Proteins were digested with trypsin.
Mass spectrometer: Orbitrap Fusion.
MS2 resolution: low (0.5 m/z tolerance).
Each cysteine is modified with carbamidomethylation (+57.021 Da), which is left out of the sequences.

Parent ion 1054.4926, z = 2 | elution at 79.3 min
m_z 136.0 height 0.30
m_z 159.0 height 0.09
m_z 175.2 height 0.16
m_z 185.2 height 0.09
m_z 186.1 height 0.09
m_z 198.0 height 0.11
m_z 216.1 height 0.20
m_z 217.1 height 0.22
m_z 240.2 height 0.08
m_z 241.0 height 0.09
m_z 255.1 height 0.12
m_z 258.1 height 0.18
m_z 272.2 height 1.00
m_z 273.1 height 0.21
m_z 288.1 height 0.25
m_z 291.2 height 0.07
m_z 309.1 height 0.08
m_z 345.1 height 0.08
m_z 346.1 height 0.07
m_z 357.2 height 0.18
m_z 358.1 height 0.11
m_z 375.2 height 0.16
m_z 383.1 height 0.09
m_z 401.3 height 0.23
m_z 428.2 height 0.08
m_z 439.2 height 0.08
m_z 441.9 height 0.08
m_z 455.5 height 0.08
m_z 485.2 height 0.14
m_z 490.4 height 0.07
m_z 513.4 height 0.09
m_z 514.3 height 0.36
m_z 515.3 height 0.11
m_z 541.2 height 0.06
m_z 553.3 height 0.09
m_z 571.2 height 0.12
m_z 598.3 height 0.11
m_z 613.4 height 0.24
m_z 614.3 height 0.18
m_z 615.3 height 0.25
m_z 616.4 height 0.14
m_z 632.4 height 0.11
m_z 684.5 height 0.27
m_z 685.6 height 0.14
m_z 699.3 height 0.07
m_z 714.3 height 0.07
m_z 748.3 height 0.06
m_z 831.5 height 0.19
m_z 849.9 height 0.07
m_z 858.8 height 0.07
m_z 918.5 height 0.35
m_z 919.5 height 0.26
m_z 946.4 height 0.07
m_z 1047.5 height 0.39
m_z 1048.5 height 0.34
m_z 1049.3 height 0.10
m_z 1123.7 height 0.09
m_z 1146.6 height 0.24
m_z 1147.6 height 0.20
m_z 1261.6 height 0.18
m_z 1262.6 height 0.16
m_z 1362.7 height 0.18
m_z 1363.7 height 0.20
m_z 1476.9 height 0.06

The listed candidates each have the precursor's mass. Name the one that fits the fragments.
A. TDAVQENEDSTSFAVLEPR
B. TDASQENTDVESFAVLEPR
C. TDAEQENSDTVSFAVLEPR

TDASQENTDVESFAVLEPR, candidate B.

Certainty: very high
Peak identities:
175.2: y1
272.2: y2
401.3: y3
514.3: y4
613.4: y5
684.5: y6
831.5: y7
918.5: y8
1047.5: y9
1146.6: y10
1261.6: y11
1362.7: y12
1476.9: y13
946.4: y17++
217.1: b2
288.1: b3
375.2: b4
632.4: b6
255.1: y2-NH3
357.2: b4-H2O
485.2: b5-H2O
615.3: b6-NH3
515.3: y4 isotope
685.6: y6 isotope
1147.6: y10 isotope
1262.6: y11 isotope